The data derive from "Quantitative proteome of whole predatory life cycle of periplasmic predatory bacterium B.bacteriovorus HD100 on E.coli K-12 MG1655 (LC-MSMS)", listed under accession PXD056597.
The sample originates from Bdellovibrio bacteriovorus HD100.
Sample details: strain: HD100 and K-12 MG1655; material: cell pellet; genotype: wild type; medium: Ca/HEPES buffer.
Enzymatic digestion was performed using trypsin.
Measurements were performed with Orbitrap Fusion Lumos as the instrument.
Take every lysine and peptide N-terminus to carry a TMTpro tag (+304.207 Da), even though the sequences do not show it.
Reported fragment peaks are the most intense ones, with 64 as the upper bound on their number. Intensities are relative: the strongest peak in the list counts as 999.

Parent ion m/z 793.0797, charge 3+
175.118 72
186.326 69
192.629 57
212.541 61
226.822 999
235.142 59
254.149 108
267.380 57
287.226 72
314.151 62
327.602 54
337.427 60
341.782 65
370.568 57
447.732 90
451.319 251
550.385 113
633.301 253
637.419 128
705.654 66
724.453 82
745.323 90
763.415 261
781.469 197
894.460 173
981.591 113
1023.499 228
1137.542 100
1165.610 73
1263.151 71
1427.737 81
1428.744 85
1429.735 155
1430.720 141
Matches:
1. SIEEMENQMSLGSSVK, probability 99%
Formula: C87[13C]14H171N21[15N]4O35S2; Error: +0.5 ppm; Intensity explained: 36%; Source protein: Uncharacterized protein (Bd0274, Q6MR27); Position in protein: 137-152; Species: Bdellovibrio bacteriovorus; Residues whose order the peaks leave open: S1-E4, Q8-M9, S10-L11
Fragment annotation:
175.118 72 ?
186.326 69 ?
192.629 57 ?
212.541 61 ?
226.822 999 ?
235.142 59 ?
254.149 108 ?
267.380 57 ?
287.226 72 ?
314.151 62 ?
327.602 54 ?
337.427 60 ?
341.782 65 ?
370.568 57 ?
447.732 90 ?
451.319 251 y1
550.385 113 y2
633.301 253 ?
637.419 128 y3
705.654 66 ?
724.453 82 y4
745.323 90 ?
763.415 261 b4
781.469 197 y5
894.460 173 b5
981.591 113 y7
1023.499 228 b6
1137.542 100 b7
1165.610 73 ?
1263.151 71 ?
1427.737 81 ?
1428.744 85 ?
1429.735 155 ?
1430.720 141 ?